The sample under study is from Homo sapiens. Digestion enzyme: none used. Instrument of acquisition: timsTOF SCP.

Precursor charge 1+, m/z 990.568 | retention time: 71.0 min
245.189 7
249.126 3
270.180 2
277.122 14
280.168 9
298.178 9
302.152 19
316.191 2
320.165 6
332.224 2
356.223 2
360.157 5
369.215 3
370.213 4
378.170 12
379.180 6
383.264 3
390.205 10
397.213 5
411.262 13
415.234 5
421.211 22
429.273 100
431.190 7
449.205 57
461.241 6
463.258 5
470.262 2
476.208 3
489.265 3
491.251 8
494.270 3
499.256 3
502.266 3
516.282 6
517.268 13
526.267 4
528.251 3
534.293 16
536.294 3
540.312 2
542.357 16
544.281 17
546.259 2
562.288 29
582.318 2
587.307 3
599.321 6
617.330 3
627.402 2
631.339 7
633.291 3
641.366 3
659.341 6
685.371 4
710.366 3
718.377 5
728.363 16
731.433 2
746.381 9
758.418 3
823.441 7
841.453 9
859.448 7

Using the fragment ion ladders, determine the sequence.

The precursor, m/z 990.568 with charge state 1+, has neutral mass 989.561 Da.

y series (read from the C-terminus; start 19.018, water plus a proton):
y2 245.189: +226.171 = perhaps L/I + L/I
y3 332.224: +87.035 = S
y4 429.273: +97.049 = P
y5 542.357: +113.084 = L/I
Intact peptide (MH+) less the final y ion: 448.21 = residues left unassigned

Stepping through the b ions from the N-terminus, beginning from a proton (1.007):
b 320.165: +319.158 = a gap consistent with R + Y
b 449.205: +129.040 = E
b 562.288: +113.083 = L/I
b 659.341: +97.053 = P
b 746.381: +87.040 = S
b 859.448: +113.067 = L/I
Remainder from the last b ion to MH+ minus water: 113.11 = L/I

Together the steps give <gap 319.158>ELPSLL, with each open stretch written as its mass. L = Leu or Ile.

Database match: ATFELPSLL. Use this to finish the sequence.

ATF weighs 319.153, for the gap of 319.158.
Calculated mass 989.543 Da; observed 989.561 Da.

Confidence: high
Peak labels: 245.189 is y2, 332.224 is y3, 429.273 is y4, 542.357 is y5, 320.165 is b3, 449.205 is b4, 562.288 is b5, 659.341 is b6, 746.381 is b7, 859.448 is b8, 411.262 is y4-H2O, 431.190 is b4-H2O, 544.281 is b5-H2O, 728.363 is b7-H2O, 841.453 is b8-H2O, 421.211 is a4, 534.293 is a5, 631.339 is a6, 718.377 is a7, 249.126 is int. TF, 277.122 is int. FE, 280.168 is int. LPS-H2O, 298.178 is int. LPS, 360.157 is int. TFE-H2O, 378.170 is int. TFE, 390.205 is int. FEL, 491.251 is int. TFEL, 379.180 is int. TFE iso1